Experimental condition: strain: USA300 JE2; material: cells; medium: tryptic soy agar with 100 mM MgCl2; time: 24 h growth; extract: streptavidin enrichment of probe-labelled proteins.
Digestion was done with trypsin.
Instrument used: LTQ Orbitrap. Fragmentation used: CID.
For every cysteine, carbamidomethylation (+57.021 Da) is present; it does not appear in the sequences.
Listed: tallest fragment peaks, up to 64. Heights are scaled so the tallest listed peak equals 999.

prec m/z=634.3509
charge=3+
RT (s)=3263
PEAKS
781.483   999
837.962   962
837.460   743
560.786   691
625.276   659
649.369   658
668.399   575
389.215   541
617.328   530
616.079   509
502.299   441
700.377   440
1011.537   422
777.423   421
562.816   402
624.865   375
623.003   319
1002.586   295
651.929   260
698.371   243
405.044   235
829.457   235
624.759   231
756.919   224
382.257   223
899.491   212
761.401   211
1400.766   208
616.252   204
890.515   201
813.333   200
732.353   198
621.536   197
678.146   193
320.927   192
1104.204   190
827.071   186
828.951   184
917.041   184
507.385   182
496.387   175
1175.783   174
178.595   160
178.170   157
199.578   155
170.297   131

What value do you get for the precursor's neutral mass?
M = (m/z − 1.00728) × 3 = 1900.031 Da.

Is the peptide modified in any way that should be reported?
The answer is no.

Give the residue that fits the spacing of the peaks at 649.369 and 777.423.
A gap of 128.054 fits glutamine (Q), residue mass 128.059.

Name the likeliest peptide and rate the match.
{"NIDVLLIDDIQFIQNK": 0.99}

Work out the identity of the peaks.
y(3) (389.215), y(4) (502.299), y(5) (649.369), y(6) (777.423), y(7) (890.515), y(9)++ (560.786), y(10)++ (617.328), y(14)++ (837.460), b(6) (668.399), b(7) (781.483), b(9) (1011.537), y(14)-NH3++ (828.951), y(14)-NH3++ M+1 (829.457), y(14)++ M+1 (837.962)